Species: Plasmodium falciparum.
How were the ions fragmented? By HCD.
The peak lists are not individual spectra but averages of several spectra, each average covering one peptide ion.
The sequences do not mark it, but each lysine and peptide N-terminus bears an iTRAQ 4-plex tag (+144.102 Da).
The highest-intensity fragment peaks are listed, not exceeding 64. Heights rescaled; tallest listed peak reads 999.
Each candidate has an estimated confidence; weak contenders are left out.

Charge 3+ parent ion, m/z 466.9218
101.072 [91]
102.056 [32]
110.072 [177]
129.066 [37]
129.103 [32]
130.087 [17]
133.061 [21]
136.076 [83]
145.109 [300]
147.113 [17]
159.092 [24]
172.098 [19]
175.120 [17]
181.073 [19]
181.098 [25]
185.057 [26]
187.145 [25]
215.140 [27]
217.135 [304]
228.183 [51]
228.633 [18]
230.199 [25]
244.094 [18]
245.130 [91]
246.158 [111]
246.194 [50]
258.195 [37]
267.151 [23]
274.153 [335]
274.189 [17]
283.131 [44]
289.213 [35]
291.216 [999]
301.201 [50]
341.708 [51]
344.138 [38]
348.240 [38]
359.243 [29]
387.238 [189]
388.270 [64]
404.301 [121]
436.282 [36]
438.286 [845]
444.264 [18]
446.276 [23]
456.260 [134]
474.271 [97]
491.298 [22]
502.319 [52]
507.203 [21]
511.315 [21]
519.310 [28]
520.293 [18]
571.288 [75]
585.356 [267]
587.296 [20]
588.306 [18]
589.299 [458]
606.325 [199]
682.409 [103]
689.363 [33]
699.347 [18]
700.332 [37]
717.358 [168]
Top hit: ELSDQPFFK, confident
Mods: only the fixed ones | Formula: C60[13C]6H99N13[15N]2O18 | Theoretical neutral mass: 1397.7435 Da | Explained intensity: 75% | Cleavages seen: 8 of 8
Ion assignments: y1+ at 291.22, y2+ at 438.29, b4+ at 589.30, b1+ at 274.15, int. PF-CO at 217.14, cleaved tag at 145.11, y3+ at 585.36, b2+ at 387.24, b5+ at 717.36, b3-H2O+ at 456.26, a1+ at 246.16, y4+ at 682.41, b3+ at 474.27, imm Q at 101.07, int. PF at 245.13, b4-H2O+ at 571.29, y4++ at 341.71, b5-NH3+ at 700.33, a5+ at 689.36, imm E at 102.06, a2+ at 359.24, a3+ at 446.28, int. DQ at 244.09, b5-H2O+ at 699.35, y1-NH3+ at 274.19